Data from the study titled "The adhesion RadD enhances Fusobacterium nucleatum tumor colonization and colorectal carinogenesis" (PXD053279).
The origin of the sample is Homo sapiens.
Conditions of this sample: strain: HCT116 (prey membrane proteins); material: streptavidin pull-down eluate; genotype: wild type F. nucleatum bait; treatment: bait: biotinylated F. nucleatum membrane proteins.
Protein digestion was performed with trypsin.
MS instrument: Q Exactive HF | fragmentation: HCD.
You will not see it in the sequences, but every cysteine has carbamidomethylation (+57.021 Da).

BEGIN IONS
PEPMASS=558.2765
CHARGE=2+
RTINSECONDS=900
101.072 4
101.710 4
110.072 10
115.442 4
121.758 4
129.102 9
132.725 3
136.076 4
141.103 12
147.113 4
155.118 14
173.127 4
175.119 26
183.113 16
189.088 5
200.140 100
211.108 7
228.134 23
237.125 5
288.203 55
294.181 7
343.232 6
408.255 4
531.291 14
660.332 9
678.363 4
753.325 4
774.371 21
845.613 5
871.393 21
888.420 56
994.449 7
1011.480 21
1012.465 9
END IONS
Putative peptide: NLNNEQDIR
Conf.: 0.99
Alternatives: -
Calculated mass: 1114.5367 Da
Precursor mass error: +1.6 ppm
Precursor neutral mass: 1114.538 Da
Specificity: one end was not made by the enzyme
Order taken from the database: N1-L2, Q6-D7
Ion assignments: y1 = 175.12 | y2 = 288.20 | y4 = 531.29 | y5 = 660.33 | y6 = 774.37 | y7 = 888.42 | b2 = 228.13 | y7-NH3 = 871.39 | b2-NH3 = 211.11 | a2 = 200.14 | Q immonium = 101.07